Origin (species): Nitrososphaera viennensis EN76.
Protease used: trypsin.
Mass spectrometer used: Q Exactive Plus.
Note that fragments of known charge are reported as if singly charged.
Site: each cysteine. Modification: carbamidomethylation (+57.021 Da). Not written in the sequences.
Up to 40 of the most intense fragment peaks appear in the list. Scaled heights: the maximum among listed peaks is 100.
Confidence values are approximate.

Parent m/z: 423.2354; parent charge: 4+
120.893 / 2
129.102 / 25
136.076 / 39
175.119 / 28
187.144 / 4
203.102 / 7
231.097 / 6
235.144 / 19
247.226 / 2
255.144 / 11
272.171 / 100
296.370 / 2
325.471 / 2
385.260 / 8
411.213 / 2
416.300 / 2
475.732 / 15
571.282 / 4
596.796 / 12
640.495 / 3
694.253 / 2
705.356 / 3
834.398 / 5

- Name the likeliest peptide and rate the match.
  TEKPEVHEIEIIPR [confident]

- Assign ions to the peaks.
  {"272.171": "y2", "175.119": "y1", "475.732": "b8²⁺", "596.796": "b10²⁺", "255.144": "y2-NH3", "385.260": "y3", "203.102": "a2", "231.097": "b2", "705.356": "int(PEVHEI)", "411.213": "b7²⁺"}

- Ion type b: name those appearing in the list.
  b2, b7, b8 and b10.

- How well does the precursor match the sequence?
  Error in ppm: +1.6 (calculated m/z 423.2347).